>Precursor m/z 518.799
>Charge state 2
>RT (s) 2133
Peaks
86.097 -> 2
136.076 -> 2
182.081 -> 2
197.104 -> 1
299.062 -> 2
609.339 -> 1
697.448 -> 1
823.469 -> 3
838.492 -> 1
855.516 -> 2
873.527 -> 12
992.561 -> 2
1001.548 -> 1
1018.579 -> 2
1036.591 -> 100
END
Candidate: GRTIIRSAY 90%
Modified residues: none; Chemical formula: C45H77N15O13; Calculated monoisotopic mass: 1035.5825 Da; Protein's organism: Homo sapiens; Observed mass: 1035.583 Da; Stretches of unproven order: G1-R2, T3-I4, I5-R6, S7-A8
What each peak is: 182.081 [y1], 609.339 [y5], 823.469 [y7], 697.448 [b6], 855.516 [b8], 197.104 [b2-17], 838.492 [b8-17], 1036.591 [precursor], 86.097 [L/I immonium], 136.076 [Y immonium]

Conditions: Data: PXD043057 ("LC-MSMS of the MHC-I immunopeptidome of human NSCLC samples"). Source organism: Homo sapiens. Experimental condition: material: lung tumor tissue; clinical group: non-small cell lung carcinoma; extract: MHC class I immunoprecipitation (W6/32), eluted peptides. The workflow contained no protease digestion step. Mass spectrometer used: orbitrap.